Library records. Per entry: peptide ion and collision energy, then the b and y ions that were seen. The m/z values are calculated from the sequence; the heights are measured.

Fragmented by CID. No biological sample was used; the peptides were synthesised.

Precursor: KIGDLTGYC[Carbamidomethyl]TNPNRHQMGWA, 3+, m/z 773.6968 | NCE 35
242.186 (12) b2
276.134 (18) y2
299.208 (22) b3
333.156 (16) y3
343.198 (3) b7^2
414.235 (65) b4
443.211 (27) y7^2
464.196 (54) y4
500.233 (26) y8^2
527.319 (70) b5
548.759 (130) y9^2
555.268 (51) b10^2
592.255 (66) y5
605.780 (64) y10^2
612.290 (43) b11^2
628.366 (86) b6
656.304 (103) y11^2
685.388 (115) b7
729.314 (876) y6
736.320 (206) y12^2
795.888 (57) b14^2
817.851 (36) y13^2
846.362 (133) y14^2
848.451 (87) b8
864.418 (319) b15^2
885.415 (60) y7
896.886 (146) y15^2
928.447 (369) b16^2
953.428 (404) y16^2
993.967 (178) b17^2
999.458 (47) y8
1008.482 (83) b9
1010.941 (42) y17^2
1039.452 (889) y18^2
1095.994 (1000) y19^2
1096.510 (1000) y9
1109.530 (44) b10
1115.518 (15) b19^2
1210.553 (30) y10
1223.573 (56) b11
1311.601 (12) y11
1320.625 (11) b12
1471.632 (6) y12

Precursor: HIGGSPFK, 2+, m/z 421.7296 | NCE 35
147.113 (46) y1
183.100 (3) b4^2
251.150 (454) b2
268.147 (1) y5^2
275.143 (37) b6^2
294.181 (14) y2
308.172 (7) b3
348.677 (3) b7^2
353.200 (7) y7^2
365.193 (14) b4
391.234 (35) y3
452.225 (38) b5
478.266 (6) y4
535.287 (16) y5
549.278 (13) b6
592.309 (1000) y6
696.346 (113) b7
705.393 (216) y7

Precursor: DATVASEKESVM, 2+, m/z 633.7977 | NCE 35
187.071 (5) b2
249.127 (28) y2
288.119 (23) b3
336.159 (15) y3
387.187 (27) b4
405.189 (15) y7^2
458.225 (57) b5
465.201 (18) y4
466.222 (11) b9^2
490.242 (9) y9^2
509.738 (47) b10^2
545.257 (124) b6
559.272 (158) b11^2
576.284 (20) y11^2
593.296 (1000) y5
674.299 (693) b7
722.339 (43) y6
802.394 (6) b8
809.371 (96) y7
880.408 (114) y8
931.437 (38) b9
979.477 (26) y9
1018.469 (97) b10
1080.524 (6) y10
1117.537 (201) b11
1151.561 (4) y11

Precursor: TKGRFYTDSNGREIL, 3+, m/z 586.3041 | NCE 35
222.140 (1) b4^2
230.150 (22) b2
245.186 (14) y2
287.171 (2) b3
295.674 (4) b5^2
351.201 (7) y6^2
374.229 (3) y3
377.206 (38) b6^2
394.717 (11) y7^2
427.730 (35) b7^2
443.272 (13) b4
452.230 (9) y8^2
485.243 (141) b8^2
502.754 (17) y9^2
528.759 (59) b9^2
530.330 (37) y4
587.351 (2) y5
590.341 (3) b5
614.291 (8) b11^2
692.342 (21) b12^2
701.394 (83) y6
735.870 (14) y12^2
753.404 (33) b6
756.863 (197) b13^2
764.381 (1000) y13^2
788.426 (169) y7
813.405 (413) b14^2
828.429 (32) y14^2
854.452 (18) b7
903.453 (61) y8
969.479 (29) b8
1004.501 (23) y9
1056.511 (3) b9
1167.564 (3) y10
1314.632 (2) y11

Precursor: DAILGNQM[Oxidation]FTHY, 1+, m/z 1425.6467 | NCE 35
413.239 (11) b4
420.188 (17) y3
470.261 (13) b5
567.256 (87) y4
584.304 (11) b6
712.362 (50) b7
714.292 (150) y5
842.350 (132) y6
859.398 (75) b8
956.393 (110) y7
1006.466 (76) b9
1013.415 (367) y8
1107.514 (115) b10
1126.499 (395) y9
1239.583 (161) y10
1244.573 (1000) b11
1310.620 (910) y11

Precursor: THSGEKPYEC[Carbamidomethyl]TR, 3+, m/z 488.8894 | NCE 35
175.119 (50) y1
218.602 (6) y3^2
239.114 (274) b2
276.167 (37) y2
283.124 (5) y4^2
326.146 (37) b3
369.182 (28) b7^2
383.167 (63) b4
413.182 (215) y6^2
450.714 (155) b8^2
477.229 (1000) y7^2
512.210 (63) b5
515.235 (26) b9^2
565.240 (81) y4
570.261 (343) y9^2
595.251 (147) b10^2
613.777 (985) y10^2
640.305 (82) b6
645.775 (120) b11^2
682.307 (19) y11^2
728.303 (32) y5
737.358 (10) b7
825.356 (113) y6
900.421 (1) b8
953.451 (6) y7
1082.494 (4) y8

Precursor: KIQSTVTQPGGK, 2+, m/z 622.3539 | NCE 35
204.134 (57) y2
242.186 (95) b2
261.156 (50) y3
329.200 (9) b6^2
343.695 (4) y7^2
358.208 (1000) y4
370.245 (75) b3
394.219 (13) y8^2
457.277 (27) b4
486.267 (65) y5
501.764 (26) y10^2
520.790 (12) b10^2
549.301 (49) b11^2
558.306 (134) y11^2
558.325 (134) b5
587.315 (375) y6
657.393 (118) b6
686.383 (251) y7
758.441 (85) b7
787.431 (170) y8
874.463 (620) y9
886.499 (454) b8
983.552 (21) b9
1002.521 (546) y10
1040.573 (38) b10
1097.595 (56) b11
1115.605 (374) y11

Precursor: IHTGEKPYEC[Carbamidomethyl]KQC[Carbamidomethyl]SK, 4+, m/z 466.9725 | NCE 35
147.113 (15) y1
205.113 (13) b4^2
217.448 (3) y5^3
234.145 (104) y2
251.150 (407) b2
255.141 (4) b7^3
261.621 (32) y4^2
269.635 (13) b5^2
309.496 (14) b8^3
325.668 (19) y5^2
333.682 (17) b6^2
352.198 (32) b3
352.510 (32) b9^3
368.160 (10) y8^3
382.208 (16) b7^2
394.175 (40) y3
400.511 (630) y9^3
405.683 (541) y6^2
405.854 (541) b10^3
409.219 (28) b4
443.209 (67) y10^3
448.552 (148) b11^3
470.205 (8) y7^2
486.223 (22) y11^3
491.238 (21) b12^3
505.231 (233) y12^3
522.234 (94) y4
528.261 (172) b9^2
538.262 (108) b5
538.913 (1000) y13^3
544.582 (20) b13^3
551.736 (97) y8^2
573.592 (193) b14^3
584.599 (489) y14^3
600.263 (901) y9^2
608.277 (84) b10^2
650.329 (38) y5
664.310 (69) y10^2
666.357 (54) b6
672.324 (40) b11^2
728.832 (12) y11^2
736.354 (2) b12^2
757.342 (20) y12^2
763.410 (9) b7
807.866 (11) y13^2
810.360 (24) y6
816.369 (1) b13^2
876.396 (3) y14^2
926.473 (1) b8
939.402 (8) y7
1055.516 (1) b9
1199.518 (3) y9

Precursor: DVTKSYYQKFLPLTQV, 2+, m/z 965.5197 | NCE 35
316.150 (11) b3
347.193 (43) y3
444.245 (17) b4
460.277 (9) y4
473.292 (2) y8^2
493.235 (2) b8^2
531.277 (29) b5
537.321 (5) y9^2
557.282 (644) b9^2
557.329 (644) y5
618.853 (4) y10^2
670.413 (131) y6
687.359 (12) b11^2
694.341 (39) b6
700.385 (30) y11^2
735.885 (28) b12^2
792.427 (64) b13^2
807.948 (67) y13^2
817.482 (27) y7
842.951 (58) b14^2
857.404 (55) b7
858.472 (125) y14^2
908.006 (125) y15^2
945.577 (93) y8
985.463 (59) b8
1073.635 (59) y9
1113.557 (113) b9
1236.699 (112) y10
1260.626 (114) b10
1373.710 (1000) b11
1399.762 (61) y11
1470.763 (26) b12
1486.794 (120) y12
1583.847 (83) b13
1614.889 (6) y13
1684.895 (37) b14
1715.937 (1) y14
1815.005 (1) y15

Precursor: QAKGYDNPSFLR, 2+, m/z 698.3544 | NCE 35
200.103 (1) b2
288.203 (28) y2
328.198 (19) b3
332.158 (5) b6^2
367.203 (11) y6^2
385.219 (16) b4
389.180 (2) b7^2
424.717 (6) y7^2
435.271 (27) y3
437.706 (17) b8^2
481.222 (3) b9^2
506.248 (5) y8^2
522.303 (22) y4
534.759 (13) y9^2
548.283 (38) b5
598.807 (711) y10^2
611.299 (12) b11^2
619.356 (264) y5
634.325 (71) y11^2
663.310 (326) b6
733.399 (1000) y6
777.353 (32) b7
848.426 (183) y7
874.405 (4) b8
961.437 (3) b9
1011.489 (91) y8
1068.511 (606) y9
1108.506 (15) b10
1196.606 (110) y10
1221.590 (25) b11
1267.643 (2) y11

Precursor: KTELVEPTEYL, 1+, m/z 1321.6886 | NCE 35
424.208 (12) y3
472.277 (17) b4
525.255 (10) y4
571.345 (113) b5
622.308 (221) y5
700.388 (658) b6
751.351 (82) y6
797.440 (31) b7
850.419 (27) y7
898.488 (82) b8
963.503 (43) y8
1027.531 (591) b9
1092.546 (25) y9
1190.594 (1000) b10
1193.594 (40) y10

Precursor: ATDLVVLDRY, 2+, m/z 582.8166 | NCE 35
173.092 (8) b2
182.081 (103) y1
288.119 (96) b3
338.182 (94) y2
401.203 (201) b4
439.261 (4) y7^2
453.209 (503) y3
492.280 (562) b9^2
496.774 (10) y8^2
500.271 (597) b5
547.298 (6) y9^2
566.293 (506) y4
599.340 (222) b6
665.362 (1000) y5
712.424 (278) b7
764.430 (324) y6
827.451 (60) b8
877.514 (34) y7
983.552 (493) b9
992.541 (67) y8
1093.589 (1) y9

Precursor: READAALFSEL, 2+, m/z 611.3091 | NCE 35
261.145 (89) y2
272.130 (1) b5^2
286.151 (8) b2
348.177 (324) y3
357.188 (14) b3
364.190 (97) b7^2
437.725 (551) b8^2
472.215 (325) b4
481.241 (180) b9^2
495.245 (535) y4
543.252 (119) b5
545.762 (1000) b10^2
614.289 (14) b6
679.366 (42) y6
727.373 (871) b7
750.403 (16) y7
865.430 (15) y8
874.442 (748) b8
936.467 (5) y9
961.474 (323) b9
1090.516 (144) b10